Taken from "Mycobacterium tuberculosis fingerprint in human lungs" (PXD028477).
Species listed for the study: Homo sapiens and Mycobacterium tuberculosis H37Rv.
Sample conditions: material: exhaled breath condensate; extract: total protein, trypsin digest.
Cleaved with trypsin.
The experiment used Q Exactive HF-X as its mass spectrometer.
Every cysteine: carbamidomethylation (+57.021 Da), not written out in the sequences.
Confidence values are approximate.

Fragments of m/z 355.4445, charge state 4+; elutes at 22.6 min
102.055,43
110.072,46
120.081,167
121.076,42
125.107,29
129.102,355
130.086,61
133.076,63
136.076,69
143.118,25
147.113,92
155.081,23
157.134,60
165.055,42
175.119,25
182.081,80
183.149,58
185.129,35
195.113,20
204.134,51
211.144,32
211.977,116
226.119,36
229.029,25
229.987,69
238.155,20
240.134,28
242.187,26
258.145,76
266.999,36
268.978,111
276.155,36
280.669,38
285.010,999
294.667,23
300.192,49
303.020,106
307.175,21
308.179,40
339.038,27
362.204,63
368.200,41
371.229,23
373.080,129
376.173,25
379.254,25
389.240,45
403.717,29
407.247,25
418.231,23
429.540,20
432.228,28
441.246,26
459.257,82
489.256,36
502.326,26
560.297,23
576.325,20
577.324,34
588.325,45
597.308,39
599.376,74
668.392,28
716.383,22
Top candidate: THHLVFAGPPGTGK - 0.99
Mods: none
Molecular formula: C65H99N19O17
Precursor error: +1.6 ppm
Backbone bonds with an ion: 10 of 13
Protein's organism: Mycobacterium tuberculosis
Ions assigned: 129.102 y1-H2O, 120.081 imm F, 147.113 y1, 459.257 y5, 362.204 y4, 130.086 y1-NH3, 204.134 y2, 110.072 imm H, 588.325 b5, 368.200 b6++, 489.256 b4, 403.717 b7++, 432.228 b8++, 441.246 y5-H2O, 376.173 b3, 294.667 b5++